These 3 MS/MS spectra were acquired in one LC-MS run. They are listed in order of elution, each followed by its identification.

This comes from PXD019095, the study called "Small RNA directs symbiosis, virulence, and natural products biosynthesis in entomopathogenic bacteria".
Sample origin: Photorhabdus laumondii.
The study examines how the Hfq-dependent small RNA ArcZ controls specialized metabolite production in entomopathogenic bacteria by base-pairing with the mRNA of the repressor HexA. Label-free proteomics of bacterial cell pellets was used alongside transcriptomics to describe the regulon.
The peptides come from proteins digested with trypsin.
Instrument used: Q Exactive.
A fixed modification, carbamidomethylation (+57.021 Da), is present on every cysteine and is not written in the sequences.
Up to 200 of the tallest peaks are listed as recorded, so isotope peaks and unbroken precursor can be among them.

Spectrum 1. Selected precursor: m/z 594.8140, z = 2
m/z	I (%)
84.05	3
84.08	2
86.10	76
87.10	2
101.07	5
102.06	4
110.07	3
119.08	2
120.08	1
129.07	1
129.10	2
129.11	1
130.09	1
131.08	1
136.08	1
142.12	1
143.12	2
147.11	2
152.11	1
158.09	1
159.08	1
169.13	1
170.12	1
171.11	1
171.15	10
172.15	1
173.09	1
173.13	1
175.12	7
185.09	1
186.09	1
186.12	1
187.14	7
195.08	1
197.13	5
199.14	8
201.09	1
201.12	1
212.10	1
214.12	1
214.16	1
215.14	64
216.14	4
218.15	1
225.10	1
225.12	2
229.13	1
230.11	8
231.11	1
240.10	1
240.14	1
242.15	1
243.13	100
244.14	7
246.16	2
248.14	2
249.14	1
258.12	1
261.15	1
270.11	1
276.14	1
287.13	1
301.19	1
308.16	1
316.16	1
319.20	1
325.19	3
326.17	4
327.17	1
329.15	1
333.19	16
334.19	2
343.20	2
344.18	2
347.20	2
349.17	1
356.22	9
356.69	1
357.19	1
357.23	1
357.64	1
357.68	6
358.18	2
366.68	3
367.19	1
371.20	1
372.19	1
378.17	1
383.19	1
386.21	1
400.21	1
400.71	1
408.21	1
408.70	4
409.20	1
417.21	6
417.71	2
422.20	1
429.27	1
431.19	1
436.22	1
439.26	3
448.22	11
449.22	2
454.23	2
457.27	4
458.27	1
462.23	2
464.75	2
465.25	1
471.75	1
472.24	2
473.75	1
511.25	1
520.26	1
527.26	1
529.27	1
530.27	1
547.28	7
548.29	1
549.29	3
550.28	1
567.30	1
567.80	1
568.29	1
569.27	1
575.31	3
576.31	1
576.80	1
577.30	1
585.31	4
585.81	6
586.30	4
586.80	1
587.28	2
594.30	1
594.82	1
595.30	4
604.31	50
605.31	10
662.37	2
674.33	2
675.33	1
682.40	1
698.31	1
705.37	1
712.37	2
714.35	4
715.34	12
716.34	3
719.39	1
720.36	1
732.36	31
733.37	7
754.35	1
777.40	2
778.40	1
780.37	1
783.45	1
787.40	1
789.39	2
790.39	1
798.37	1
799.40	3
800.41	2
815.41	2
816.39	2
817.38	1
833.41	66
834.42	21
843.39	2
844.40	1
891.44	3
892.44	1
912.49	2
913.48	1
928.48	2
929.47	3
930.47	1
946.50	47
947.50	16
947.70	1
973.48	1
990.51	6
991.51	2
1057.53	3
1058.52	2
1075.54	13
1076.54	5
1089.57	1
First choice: IEITQGVDSAR
Confidence: fairly confident
Elemental formula: C49H85N15O19
Observed mass: 1187.613 Da
Marked peaks: y1 at 175.12, y2 at 246.16, y3 at 333.19, y4 at 448.22, y5 at 547.28, y6 at 604.31, y7 at 732.36, y7++ at 366.68, y8 at 833.41, y8++ at 417.21, y9 at 946.50, y9++ at 473.75, y10 at 1075.54, b2 at 243.13, b3 at 356.22, b4 at 457.27, y1-NH3 at 158.09, y2-NH3 at 229.13, y3-NH3 at 316.16, y4-NH3 at 431.19, y6-NH3 at 587.28, y7-H2O at 714.35, y7-NH3 at 715.34, y7-H2O++ at 357.68, y8-NH3 at 816.39, y8-H2O++ at 408.21, y8-NH3++ at 408.70, y9-H2O at 928.48, y9-NH3 at 929.47, y9-H2O++ at 464.75, y10-H2O at 1057.53, y10-NH3 at 1058.52, b2-H2O at 225.12, b4-H2O at 439.26, a2 at 215.14, a4 at 429.27, parent-H2O++ at 585.81, parent++ at 594.82, internal SA-CO at 131.08, internal SA at 159.08, internal QG at 186.09, internal TQ-H2O at 212.10, internal TQ at 230.11, internal TQG at 287.13, internal ITQ-H2O at 325.19, internal EIT-H2O at 326.17, internal ITQ at 343.20, internal EIT at 344.18, internal TQGV at 386.21, internal ITQG at 400.21, internal EITQ at 472.24, Imm-E-H2O at 84.05, Imm-L/I at 86.10, Imm-Q at 101.07, Imm-E at 102.06, Imm-R at 129.11, Imm-L/I M+1 at 87.10, a2 M+1 at 216.14, internal TQ M+1 at 231.11, b2 M+1 at 244.14, internal EIT-H2O M+1 at 327.17, y3 M+1 at 334.19, b3 M+1 at 357.23, y7-H2O++ M+1 at 358.18, y7++ M+1 at 367.19, y8-NH3++ M+1 at 409.20, y8++ M+1 at 417.71, y4 M+1 at 449.22, b4 M+1 at 458.27, y9-H2O++ M+1 at 465.25, y5 M+1 at 548.29, parent-H2O++ M+1 at 586.30, parent-H2O++ M+2 at 586.80, y6 M+1 at 605.31, y7-NH3 M+1 at 716.34, y7 M+1 at 733.37, y8-NH3 M+1 at 817.38, y8 M+1 at 834.42, y9-NH3 M+1 at 930.47, y9 M+1 at 947.50, y10 M+1 at 1076.54
Probable second peptide in the scan: VVVNDITETAK (2+, m/z 594.83): y1 at 147.11, b2 at 199.14, y2 at 218.15, y3 at 319.20, y5 at 549.29, y6 at 662.37, y7 at 777.40, y8 at 891.44, y9 at 990.51, y10 at 1089.57

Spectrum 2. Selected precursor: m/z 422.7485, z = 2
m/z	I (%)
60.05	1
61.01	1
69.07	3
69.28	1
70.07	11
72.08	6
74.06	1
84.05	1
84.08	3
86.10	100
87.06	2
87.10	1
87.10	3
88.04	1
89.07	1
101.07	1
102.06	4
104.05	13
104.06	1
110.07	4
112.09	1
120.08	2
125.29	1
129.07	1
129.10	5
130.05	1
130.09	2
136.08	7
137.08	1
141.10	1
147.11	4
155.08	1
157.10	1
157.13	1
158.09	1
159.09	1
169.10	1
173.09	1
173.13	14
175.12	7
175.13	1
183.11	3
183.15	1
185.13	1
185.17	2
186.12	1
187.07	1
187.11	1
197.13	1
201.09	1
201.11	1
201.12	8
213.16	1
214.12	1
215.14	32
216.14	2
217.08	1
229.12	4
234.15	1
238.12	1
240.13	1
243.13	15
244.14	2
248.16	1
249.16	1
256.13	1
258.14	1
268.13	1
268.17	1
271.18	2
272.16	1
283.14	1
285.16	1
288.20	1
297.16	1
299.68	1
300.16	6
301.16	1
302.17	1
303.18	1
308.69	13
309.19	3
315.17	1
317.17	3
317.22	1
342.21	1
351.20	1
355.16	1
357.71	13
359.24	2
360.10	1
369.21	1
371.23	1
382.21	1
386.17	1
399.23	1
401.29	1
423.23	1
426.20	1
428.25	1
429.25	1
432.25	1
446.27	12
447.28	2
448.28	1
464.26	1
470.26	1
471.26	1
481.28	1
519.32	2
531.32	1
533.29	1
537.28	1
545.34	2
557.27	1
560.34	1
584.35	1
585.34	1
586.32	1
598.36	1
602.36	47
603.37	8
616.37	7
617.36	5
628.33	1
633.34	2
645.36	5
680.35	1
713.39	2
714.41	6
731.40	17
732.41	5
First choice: IEGVSALR
Confidence: confident
Elemental formula: C36H65N11O12
Source protein: DNA gyrase subunit A (gyrA, A0A6L9JT02)
Position in protein: 286-293
Observed mass: 843.482 Da
Marked peaks: y1 at 175.12, y2 at 288.20, y3 at 359.24, y4 at 446.27, y5 at 545.34, y6 at 602.36, y7 at 731.40, b2 at 243.13, b3 at 300.16, y1-NH3 at 158.09, y2-NH3 at 271.18, y3-NH3 at 342.21, y4-NH3 at 429.25, y6-H2O at 584.35, y6-NH3 at 585.34, y7-H2O at 713.39, a2 at 215.14, a3 at 272.16, internal GV-CO at 129.10, internal GV at 157.10, internal AL-CO at 157.13, internal VS-H2O at 169.10, internal AL at 185.13, internal EG at 187.07, internal VS at 187.11, internal VSA-H2O at 240.13, internal VSA at 258.14, internal GVSA at 315.17, internal VSAL at 371.23, Imm-S at 60.05, Imm-V at 72.08, Imm-E-H2O at 84.05, Imm-L/I at 86.10, Imm-E at 102.06, Imm-R-NH3 at 112.09, Imm-L/I M+1 at 87.10, a2 M+1 at 216.14, b2 M+1 at 244.14, b3 M+1 at 301.16, y4 M+1 at 447.28, y6 M+1 at 603.37, y7 M+1 at 732.41

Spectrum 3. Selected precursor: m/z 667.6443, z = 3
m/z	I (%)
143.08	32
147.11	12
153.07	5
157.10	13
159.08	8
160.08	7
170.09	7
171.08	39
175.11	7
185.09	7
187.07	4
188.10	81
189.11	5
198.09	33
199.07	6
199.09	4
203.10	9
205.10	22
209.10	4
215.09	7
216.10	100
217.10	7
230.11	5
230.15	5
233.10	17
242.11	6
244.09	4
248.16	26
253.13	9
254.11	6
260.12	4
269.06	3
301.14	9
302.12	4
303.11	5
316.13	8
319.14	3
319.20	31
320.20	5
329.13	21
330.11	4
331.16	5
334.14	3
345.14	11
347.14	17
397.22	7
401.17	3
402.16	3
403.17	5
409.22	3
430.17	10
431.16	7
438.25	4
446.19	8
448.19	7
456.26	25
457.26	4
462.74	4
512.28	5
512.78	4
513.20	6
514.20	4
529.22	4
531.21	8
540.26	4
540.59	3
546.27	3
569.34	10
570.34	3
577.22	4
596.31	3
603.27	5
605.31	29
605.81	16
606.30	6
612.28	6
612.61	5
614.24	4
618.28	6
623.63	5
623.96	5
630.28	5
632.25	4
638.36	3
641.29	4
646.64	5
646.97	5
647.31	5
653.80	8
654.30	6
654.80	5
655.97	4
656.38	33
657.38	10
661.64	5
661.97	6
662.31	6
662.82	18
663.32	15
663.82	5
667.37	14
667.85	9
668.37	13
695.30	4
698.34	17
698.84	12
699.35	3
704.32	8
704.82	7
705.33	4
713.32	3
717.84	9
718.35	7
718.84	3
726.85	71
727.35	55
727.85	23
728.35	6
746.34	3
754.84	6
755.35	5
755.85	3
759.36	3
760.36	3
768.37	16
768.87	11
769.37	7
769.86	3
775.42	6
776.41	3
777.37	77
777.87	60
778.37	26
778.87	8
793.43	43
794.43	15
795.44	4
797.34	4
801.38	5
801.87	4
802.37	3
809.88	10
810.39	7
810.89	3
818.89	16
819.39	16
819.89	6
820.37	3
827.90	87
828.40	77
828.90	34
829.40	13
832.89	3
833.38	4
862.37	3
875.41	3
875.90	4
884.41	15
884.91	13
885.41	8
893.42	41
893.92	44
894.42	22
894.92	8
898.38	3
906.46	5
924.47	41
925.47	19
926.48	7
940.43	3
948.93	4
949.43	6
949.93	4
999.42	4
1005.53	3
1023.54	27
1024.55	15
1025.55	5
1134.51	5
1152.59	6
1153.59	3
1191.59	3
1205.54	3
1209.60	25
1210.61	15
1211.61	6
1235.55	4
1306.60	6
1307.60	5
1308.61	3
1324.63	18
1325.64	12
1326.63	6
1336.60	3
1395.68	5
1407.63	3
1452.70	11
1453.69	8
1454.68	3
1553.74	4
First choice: NTMTTGADGEVMHSLHATK
Confidence: confident
Elemental formula: C81H133N25O30S2
Source protein: DUF3277 family protein (GPY51_13670, A0A6L9JQ43)
Position in protein: 42-60
Observed mass: 1999.911 Da
Marked peaks: y1 at 147.11, y2 at 248.16, y3 at 319.20, y4 at 456.26, y5 at 569.34, y6 at 656.38, y7 at 793.43, y7++ at 397.22, y8 at 924.47, y8++ at 462.74, y9 at 1023.54, y9++ at 512.28, y10 at 1152.59, y11 at 1209.60, y11++ at 605.31, y12 at 1324.63, y12++ at 662.82, y13++ at 698.34, y14 at 1452.70, y14++ at 726.85, y15 at 1553.74, y15++ at 777.37, y16++ at 827.90, y17++ at 893.42, b2 at 216.10, b3 at 347.14, b4 at 448.19, y2-H2O at 230.15, y4-H2O at 438.25, y6-H2O at 638.36, y7-H2O at 775.42, y7-NH3 at 776.41, y8-H2O at 906.46, y9-H2O at 1005.53, y11-H2O at 1191.59, y14-H2O++ at 717.84, y15-H2O++ at 768.37, y16-H2O++ at 818.89, y17-H2O++ at 884.41, b2-H2O at 198.09, b2-NH3 at 199.07, b3-H2O at 329.13, b3-NH3 at 330.11, b4-H2O at 430.17, b4-NH3 at 431.16, a2 at 188.10, a3 at 319.14, parent-H2O+++ at 661.64, internal TG at 159.08, internal TT-CO at 175.11, internal TT-H2O at 185.09, internal AD at 187.07, internal TT at 203.10, internal TM-CO at 205.10, internal HA at 209.10, internal TM-H2O at 215.09, internal TGA at 230.11, internal TM at 233.10, internal TTG-H2O at 242.11, internal GAD at 244.09, internal TTG at 260.12, internal TMT-H2O at 316.13, internal TTGA at 331.16, internal TMT at 334.14, internal TGAD at 345.14, internal DGEV at 401.17, internal SLHA at 409.22, a2 M+1 at 189.11, b2-H2O M+1 at 199.09, b2 M+1 at 217.10, y3 M+1 at 320.20, y4 M+1 at 457.26, y9++ M+1 at 512.78, y5 M+1 at 570.34, y11++ M+1 at 605.81, y11++ M+2 at 606.30, y6 M+1 at 657.38, parent-H2O+++ M+1 at 661.97, parent-H2O+++ M+2 at 662.31, y12++ M+1 at 663.32, y12++ M+2 at 663.82, y13++ M+1 at 698.84, y13++ M+2 at 699.35, y14-H2O++ M+1 at 718.35, y14-H2O++ M+2 at 718.84, y14++ M+1 at 727.35, y14++ M+2 at 727.85, y14++ M+3 at 728.35, y15-H2O++ M+1 at 768.87, y15-H2O++ M+2 at 769.37, y15++ M+1 at 777.87, y15++ M+2 at 778.37, y15++ M+3 at 778.87, y7 M+1 at 794.43, y7 M+2 at 795.44, y16-H2O++ M+1 at 819.39, y16-H2O++ M+2 at 819.89, y16++ M+1 at 828.40, y16++ M+2 at 828.90, y16++ M+3 at 829.40, y17-H2O++ M+1 at 884.91, y17-H2O++ M+2 at 885.41, y17++ M+1 at 893.92, y17++ M+2 at 894.42, y17++ M+3 at 894.92, y8 M+1 at 925.47, y8 M+2 at 926.48, y9 M+1 at 1024.55, y9 M+2 at 1025.55, y10 M+1 at 1153.59, y11 M+1 at 1210.61, y11 M+2 at 1211.61, y12 M+1 at 1325.64, y12 M+2 at 1326.63, y14 M+1 at 1453.69, y14 M+2 at 1454.68